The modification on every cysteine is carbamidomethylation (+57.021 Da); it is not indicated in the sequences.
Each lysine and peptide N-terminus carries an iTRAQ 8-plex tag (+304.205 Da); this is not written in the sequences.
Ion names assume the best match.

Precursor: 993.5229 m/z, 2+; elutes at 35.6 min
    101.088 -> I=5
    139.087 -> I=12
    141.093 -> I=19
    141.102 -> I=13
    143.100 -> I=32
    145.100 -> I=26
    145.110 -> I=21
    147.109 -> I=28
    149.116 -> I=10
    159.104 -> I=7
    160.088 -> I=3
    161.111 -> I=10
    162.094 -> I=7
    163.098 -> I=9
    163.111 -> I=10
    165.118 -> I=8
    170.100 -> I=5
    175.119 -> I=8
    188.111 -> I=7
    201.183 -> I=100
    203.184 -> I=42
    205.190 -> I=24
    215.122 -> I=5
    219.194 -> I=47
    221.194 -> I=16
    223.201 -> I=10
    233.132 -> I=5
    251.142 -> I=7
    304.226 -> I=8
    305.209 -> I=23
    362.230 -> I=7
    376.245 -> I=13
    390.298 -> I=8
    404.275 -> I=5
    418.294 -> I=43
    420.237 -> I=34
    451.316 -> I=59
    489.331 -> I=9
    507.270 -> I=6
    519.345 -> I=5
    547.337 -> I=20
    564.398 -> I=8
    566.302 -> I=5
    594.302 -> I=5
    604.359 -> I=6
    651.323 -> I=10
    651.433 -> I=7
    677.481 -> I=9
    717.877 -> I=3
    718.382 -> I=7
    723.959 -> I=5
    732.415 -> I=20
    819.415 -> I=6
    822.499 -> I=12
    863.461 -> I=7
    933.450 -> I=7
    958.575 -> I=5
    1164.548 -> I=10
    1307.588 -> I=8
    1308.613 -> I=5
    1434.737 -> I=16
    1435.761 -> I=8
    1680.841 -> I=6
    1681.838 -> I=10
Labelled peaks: y1 451.316 | y2 564.398 | y3 651.433 | y5 822.499 | b1 418.294 | b2 547.337 | b3 604.359 | b4 732.415 | b5 863.461 | b8 1164.548 | a1 390.298 | a2 519.345
Candidates, best first: {"LEGQMGEDGNSIK": "99%"}
Modified residues: only the fixed ones
Formula: C69[13C]14H140N22[15N]2O29S
Calculated mass: 1985.0349 Da
Error: -1.8 ppm
Backbone bonds with an ion: 9 of 12
Protein match: Neural cell adhesion molecule 1 (NCAM1, P13591)
Position in protein: 617-629
Protein's organism: Homo sapiens
Stretches of unproven order: G6-D8, G9-N10

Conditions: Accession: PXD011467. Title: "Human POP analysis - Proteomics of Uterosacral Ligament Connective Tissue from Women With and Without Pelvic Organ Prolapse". Source species: Homo sapiens. Experimental condition: material: uterosacral ligament connective tissue. Digestion protease: trypsin. The peptides were measured on Q Exactive.